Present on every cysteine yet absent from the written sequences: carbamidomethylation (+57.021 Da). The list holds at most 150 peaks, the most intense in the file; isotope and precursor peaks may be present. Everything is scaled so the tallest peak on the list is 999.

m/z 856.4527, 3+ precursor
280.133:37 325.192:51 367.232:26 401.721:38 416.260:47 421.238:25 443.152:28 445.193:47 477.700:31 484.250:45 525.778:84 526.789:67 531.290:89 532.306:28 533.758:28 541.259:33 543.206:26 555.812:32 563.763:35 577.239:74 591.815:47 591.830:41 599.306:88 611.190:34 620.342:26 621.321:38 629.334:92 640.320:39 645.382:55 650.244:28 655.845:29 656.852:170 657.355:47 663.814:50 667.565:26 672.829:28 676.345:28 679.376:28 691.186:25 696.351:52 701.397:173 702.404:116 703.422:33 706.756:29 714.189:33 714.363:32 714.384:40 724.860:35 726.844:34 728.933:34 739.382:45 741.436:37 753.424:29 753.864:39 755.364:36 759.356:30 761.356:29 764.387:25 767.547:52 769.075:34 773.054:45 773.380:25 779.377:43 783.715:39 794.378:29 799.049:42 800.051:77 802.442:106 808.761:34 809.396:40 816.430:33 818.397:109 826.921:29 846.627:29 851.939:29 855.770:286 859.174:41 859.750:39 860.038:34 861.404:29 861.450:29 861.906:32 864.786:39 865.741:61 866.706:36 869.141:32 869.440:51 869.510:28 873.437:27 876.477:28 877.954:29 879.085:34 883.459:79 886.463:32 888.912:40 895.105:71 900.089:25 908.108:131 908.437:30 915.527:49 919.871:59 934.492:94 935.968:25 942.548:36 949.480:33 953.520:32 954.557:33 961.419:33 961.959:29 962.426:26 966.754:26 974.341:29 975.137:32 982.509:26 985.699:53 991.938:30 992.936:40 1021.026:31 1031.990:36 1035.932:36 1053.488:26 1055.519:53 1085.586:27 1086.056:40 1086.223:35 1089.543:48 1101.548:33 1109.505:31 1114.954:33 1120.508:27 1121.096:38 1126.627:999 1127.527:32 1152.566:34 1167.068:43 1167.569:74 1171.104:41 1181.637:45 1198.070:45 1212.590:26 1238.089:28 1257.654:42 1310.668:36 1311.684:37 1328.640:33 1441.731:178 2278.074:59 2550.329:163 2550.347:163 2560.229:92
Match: AEKPDVLISDIEMPNLTGIDVAAR (high)
Modifications: none
Molecular formula: C111H187N29O38S
Calculated monoisotopic mass: 2566.3313 Da
Mass error: +2.0 ppm
Share of listed intensity explained: 31%
Cleavages seen: 12 of 23
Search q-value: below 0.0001
Organism: Caulobacter vibrioides
Observed mass: 2566.336 Da
Interpreted peaks:
- 401.721: y8++
- 416.260: y4
- 445.193: int(SDIE)
- 525.778: b10-H2O++
- 531.290: y5
- 541.259: b5
- 629.334: y12++
- 640.320: b6
- 655.845: b12++
- 701.397: y7
- 702.404: y7 13C
- 753.424: b7
- 802.442: y8
- 818.397: b15-NH3++
- 826.921: b15++
- 883.459: b16++
- 915.527: y9
- 953.520: b9
- 1126.627: y11
- 1181.637: b11
- 1257.654: y12
- 1310.668: b12
- 1441.731: b13

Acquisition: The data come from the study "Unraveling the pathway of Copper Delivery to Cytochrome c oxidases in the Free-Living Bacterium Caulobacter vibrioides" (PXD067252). Taxonomy: Caulobacter vibrioides NA1000. Sample conditions: strain: NA1000; material: whole cells. The peptides result from digestion with trypsin. The mass spectrometer was timsTOF Pro.